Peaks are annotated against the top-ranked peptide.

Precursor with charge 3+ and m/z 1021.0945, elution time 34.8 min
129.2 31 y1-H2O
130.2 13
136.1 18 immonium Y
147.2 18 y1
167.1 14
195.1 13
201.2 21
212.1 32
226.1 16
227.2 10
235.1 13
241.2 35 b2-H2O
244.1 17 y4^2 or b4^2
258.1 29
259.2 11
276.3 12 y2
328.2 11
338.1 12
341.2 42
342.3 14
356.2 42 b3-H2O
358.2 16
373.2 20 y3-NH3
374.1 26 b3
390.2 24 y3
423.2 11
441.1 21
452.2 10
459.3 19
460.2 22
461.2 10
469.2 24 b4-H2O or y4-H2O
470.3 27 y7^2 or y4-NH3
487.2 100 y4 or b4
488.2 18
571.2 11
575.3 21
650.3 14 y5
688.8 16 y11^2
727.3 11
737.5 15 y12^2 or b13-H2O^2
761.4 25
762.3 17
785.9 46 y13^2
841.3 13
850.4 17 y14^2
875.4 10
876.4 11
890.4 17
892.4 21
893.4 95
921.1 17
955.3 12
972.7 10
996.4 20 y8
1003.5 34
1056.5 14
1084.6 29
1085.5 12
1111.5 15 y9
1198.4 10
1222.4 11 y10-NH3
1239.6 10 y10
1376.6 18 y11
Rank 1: EEDLEDKNNFGAEPPHQN[+0.9840]GEC[+57.0215]YPNEK
Reliability: almost certain
Competing matches: none in contention
PTMs: deamidation on N18 and carbamidomethylation on C21 | Molecular formula: C128H185N35O51S | Calculated monoisotopic mass: 3060.2679 Da | Share of listed intensity explained: 43% | Protein match: Heat shock protein 105 kDa (HSPH1, Q92598) | Residues the ladder does not order: E1-D3, L4-A12, G19-C21, Y22-P23

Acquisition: This sample is of Homo sapiens origin. Experimental condition: run type: fraction series; strain: HCCLM3; material: cultured cells; health: hepatocellular carcinoma; medium: DMEM with 10% fetal bovine serum; extract: whole-cell lysate tryptic peptides, high-pH reversed-phase fractionated; fraction: 1. Enzyme used for proteolysis: trypsin. Fragment spectra were generated by HCD and measured on Q Exactive HF. Expect fragment mass errors of up to 0.5 m/z.